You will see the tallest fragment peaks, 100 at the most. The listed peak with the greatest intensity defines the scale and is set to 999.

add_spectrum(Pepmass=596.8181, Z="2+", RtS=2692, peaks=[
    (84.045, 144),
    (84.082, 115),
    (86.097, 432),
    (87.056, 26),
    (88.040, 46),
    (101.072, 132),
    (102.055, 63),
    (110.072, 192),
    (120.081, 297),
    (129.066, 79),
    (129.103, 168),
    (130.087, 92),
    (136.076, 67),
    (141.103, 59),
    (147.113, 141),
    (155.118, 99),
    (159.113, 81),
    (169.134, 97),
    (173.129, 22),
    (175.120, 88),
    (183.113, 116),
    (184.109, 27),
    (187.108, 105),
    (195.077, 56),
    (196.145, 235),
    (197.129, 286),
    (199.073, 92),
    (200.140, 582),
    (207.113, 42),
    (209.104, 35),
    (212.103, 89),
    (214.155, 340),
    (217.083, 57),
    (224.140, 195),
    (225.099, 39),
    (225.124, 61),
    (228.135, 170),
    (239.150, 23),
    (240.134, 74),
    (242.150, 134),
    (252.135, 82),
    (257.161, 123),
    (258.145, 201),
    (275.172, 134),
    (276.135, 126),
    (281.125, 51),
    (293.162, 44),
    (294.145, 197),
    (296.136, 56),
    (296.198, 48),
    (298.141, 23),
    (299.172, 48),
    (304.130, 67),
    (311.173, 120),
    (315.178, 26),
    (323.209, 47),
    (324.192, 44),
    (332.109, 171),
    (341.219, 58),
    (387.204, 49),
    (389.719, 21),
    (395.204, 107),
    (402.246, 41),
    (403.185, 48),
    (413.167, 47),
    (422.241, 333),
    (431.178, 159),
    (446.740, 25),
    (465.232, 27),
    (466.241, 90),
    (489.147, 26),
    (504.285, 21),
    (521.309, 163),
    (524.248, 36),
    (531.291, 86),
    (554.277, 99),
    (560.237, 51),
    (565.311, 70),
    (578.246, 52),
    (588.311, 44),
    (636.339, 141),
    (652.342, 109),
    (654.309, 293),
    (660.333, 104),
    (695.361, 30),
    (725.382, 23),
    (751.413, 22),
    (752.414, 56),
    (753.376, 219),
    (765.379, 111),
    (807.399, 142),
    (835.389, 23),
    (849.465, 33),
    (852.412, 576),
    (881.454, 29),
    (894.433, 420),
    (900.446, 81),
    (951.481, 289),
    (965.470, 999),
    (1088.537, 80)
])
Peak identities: 147.113 is y(1) +K | 275.172 is y(2) +Q | 422.241 is y(3) +F | 521.309 is y(4) +V | 636.339 is y(5) +D | 765.379 is y(6) +E | 852.412 is y(7) +S | 951.481 is y(8) +V | 242.150 is b(2) +QL | 341.219 is b(3) +V | 129.103 is y(1)-H2O | 130.087 is y(1)-NH3 | 257.161 is y(2)-H2O | 258.145 is y(2)-NH3 | 504.285 is y(4)-NH3 | 835.389 is y(7)-NH3 | 224.140 is b(2)-H2O | 225.124 is b(2)-NH3 | 323.209 is b(3)-H2O | 324.192 is b(3)-NH3 | 654.309 is b(6)-H2O | 753.376 is b(7)-H2O | 900.446 is b(8)-H2O | 101.072 is a(1) | 214.155 is a(2) | 332.109 is int. SED | 431.178 is int. VSED | 84.045 is imm(E-H2O) | 84.082 is imm(K-NH3) | 86.097 is imm(L/I) | 88.040 is imm(D) | 102.055 is imm(E) | 120.081 is imm(F)
Proposed peptides:
* QLVSEDVFQK 99%
Modifications: none; Molecular formula: C53H85N13O18; Monoisotopic mass: 1191.6136 Da; Precursor mass error: +6.8 ppm; Bond coverage: 8 of 9; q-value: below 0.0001; Measured neutral mass: 1191.622 Da

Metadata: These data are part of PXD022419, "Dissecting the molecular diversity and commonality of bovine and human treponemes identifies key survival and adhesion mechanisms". Sample conditions: organism: Treponema phagedenis; material: cell pellet. Enzyme: trypsin. Data acquired on Q Exactive.